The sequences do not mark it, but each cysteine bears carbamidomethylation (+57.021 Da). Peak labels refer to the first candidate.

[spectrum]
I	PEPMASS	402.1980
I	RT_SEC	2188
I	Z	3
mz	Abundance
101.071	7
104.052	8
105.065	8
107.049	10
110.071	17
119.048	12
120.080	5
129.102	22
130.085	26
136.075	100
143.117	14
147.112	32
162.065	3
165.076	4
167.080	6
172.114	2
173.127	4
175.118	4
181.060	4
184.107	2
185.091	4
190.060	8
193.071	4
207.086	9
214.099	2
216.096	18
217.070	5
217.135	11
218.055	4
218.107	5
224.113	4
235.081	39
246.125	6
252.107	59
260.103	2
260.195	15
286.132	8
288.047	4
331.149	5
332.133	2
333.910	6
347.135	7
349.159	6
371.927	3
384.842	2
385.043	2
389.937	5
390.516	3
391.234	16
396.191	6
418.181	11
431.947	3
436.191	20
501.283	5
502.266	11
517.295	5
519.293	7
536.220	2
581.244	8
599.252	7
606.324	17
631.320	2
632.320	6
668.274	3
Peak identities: 147.112 y1 +K; 260.195 y2 +I; 391.234 y3 +M; 519.293 y4 +Q; 606.324 y5 +S; 252.107 b2 +NH; 349.159 b3 +P; 436.191 b4 +S; 599.252 b5 +Y; 129.102 y1-H2O; 130.085 y1-NH3; 501.283 y4-H2O; 502.266 y4-NH3; 235.081 b2-NH3; 331.149 b3-H2O; 332.133 b3-NH3; 418.181 b4-H2O; 581.244 b5-H2O; 668.274 b6-H2O; 224.113 a2; 396.191 precursor-H2O+++; 167.080 internal PS-H2O; 185.091 internal PS; 216.096 internal SQ; 260.103 internal QM; 347.135 internal SQM; 101.071 Q immonium; 104.052 M immonium; 110.071 H immonium; 136.075 Y immonium
Proposed peptides:
1. NHPSYSQMIK (high)
PTMs: none
Molecular formula: C52H81N15O16S
Calculated mass: 1203.5706 Da
Explained intensity: 74%
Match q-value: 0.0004
Measured neutral mass: 1203.572 Da

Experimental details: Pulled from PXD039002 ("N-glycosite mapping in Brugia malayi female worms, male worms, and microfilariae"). The sample was prepared from Brugia malayi. Experimental condition: material: whole worms; time: adult female; treatment: PNGase F deglycosylation in 18O water; extract: total tryptic peptides (no enrichment). Proteins were digested with trypsin. Fragment spectra were generated by HCD and measured on Q Exactive.